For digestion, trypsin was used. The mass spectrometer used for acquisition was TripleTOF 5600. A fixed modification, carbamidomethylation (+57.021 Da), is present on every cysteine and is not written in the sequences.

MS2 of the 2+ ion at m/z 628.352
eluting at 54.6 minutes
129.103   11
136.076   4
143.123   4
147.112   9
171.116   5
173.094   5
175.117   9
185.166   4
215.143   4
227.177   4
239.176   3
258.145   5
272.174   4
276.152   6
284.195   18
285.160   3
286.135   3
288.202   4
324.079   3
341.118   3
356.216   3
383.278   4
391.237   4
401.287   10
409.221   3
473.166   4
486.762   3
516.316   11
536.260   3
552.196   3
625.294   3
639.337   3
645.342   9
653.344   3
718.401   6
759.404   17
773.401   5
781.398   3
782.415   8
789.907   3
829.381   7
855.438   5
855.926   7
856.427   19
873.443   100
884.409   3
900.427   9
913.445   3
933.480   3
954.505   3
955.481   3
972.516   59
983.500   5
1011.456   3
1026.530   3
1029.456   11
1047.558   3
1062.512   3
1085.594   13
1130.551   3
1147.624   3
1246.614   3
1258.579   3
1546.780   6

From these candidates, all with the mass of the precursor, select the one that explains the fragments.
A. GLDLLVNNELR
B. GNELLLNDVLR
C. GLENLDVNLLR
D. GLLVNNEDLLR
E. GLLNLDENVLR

Best fit: D

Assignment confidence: 99%
Peak labels:
873.443	y7
972.516	y8
856.427	y7-NH3
284.195	b3
759.404	y6
1085.594	y9
516.316	y4
401.287	y3
175.117	y1
855.438	y7-H2O
171.116	b2
383.278	y3-H2O
227.177	int(LL)
473.166	int(NNED)
288.202	y2
955.481	y8-NH3
954.505	y8-H2O
486.762	y8++